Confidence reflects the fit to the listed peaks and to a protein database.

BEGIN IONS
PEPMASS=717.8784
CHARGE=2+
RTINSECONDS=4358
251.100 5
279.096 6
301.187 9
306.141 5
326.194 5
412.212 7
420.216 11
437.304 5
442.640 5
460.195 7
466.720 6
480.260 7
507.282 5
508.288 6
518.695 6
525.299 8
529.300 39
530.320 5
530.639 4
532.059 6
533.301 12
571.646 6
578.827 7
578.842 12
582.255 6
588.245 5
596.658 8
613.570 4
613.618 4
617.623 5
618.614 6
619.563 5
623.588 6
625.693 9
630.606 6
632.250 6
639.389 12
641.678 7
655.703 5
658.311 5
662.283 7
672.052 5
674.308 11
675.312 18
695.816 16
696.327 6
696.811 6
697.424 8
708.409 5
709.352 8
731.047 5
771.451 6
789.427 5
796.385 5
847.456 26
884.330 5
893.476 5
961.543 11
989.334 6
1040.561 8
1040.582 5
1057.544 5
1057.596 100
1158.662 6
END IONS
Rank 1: DYVPLNSILSWK
How sure: 90%
Runners-up: nothing close
Mods: none | Chemical formula: C68H103N15O19 | Theoretical neutral mass: 1433.7555 Da | Precursor error: -9.2 ppm | Intensity explained: 41% | Bonds covered: 5 of 11 | Precursor neutral mass: 1433.742 Da
What each peak is: 251.10 a2+; 279.10 b2+; 412.21 internal PLNS; 420.22 y3+; 525.30 internal PLNSI; 529.30 y9++; 533.30 y4+; 578.84 y10++; 709.35 precursor-NH3++; 847.46 y7+; 1040.58 y9-NH3+; 1057.60 y9+

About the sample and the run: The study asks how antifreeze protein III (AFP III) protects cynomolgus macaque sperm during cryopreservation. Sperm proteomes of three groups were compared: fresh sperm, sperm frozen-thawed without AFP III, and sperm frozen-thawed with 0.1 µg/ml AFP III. Experimental condition: organism: Macaca fascicularis; material: sperm. The protease here was trypsin. Instrument for these spectra: timsTOF Pro.